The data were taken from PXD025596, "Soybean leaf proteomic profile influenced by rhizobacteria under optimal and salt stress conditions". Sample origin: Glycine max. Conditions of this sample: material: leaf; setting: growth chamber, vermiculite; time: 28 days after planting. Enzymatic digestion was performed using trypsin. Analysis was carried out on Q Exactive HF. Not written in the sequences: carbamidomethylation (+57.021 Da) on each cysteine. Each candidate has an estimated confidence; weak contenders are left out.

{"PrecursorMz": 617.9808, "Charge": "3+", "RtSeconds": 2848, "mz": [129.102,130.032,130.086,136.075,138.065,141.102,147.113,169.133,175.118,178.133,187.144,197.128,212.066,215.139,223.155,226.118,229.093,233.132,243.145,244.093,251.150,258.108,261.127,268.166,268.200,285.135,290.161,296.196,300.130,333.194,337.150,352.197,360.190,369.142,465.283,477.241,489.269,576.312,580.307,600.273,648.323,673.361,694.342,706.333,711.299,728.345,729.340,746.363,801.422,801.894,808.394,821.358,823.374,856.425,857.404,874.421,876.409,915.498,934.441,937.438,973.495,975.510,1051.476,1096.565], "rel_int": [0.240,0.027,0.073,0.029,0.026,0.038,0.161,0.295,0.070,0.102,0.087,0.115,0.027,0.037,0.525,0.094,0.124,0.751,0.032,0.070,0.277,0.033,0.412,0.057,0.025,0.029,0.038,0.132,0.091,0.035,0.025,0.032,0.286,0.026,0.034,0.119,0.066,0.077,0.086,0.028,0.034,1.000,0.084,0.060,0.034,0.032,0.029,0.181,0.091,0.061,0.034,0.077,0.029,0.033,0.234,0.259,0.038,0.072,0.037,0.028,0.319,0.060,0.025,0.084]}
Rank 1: HITLDNNENKPVTNSR (prob. 99%)
Modified residues: none; Formula: C76H126N26O28; Calculated monoisotopic mass: 1850.9235 Da; Mass error: -1.6 ppm; Bond coverage: 12 of 15; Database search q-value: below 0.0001; Observed mass: 1850.921 Da; Stretches of unproven order: H1-I2, T13-S15
Labelled peaks: 175.118 = y1; 223.155 = a2; 251.150 = b2; 352.197 = b3; 465.283 = b4; 477.241 = y4; 576.312 = y5; 580.307 = b5; 673.361 = y6; 694.342 = b6; 808.394 = b7; 915.498 = y8; 937.438 = b8; 1051.476 = b9
Further peaks fit a co-eluting peptide: NNAIDGTCGVGR (2+, m/z 617.29): 229.093 = b2; 300.130 = b3; 706.333 = y7; 821.358 = y8; 934.441 = y9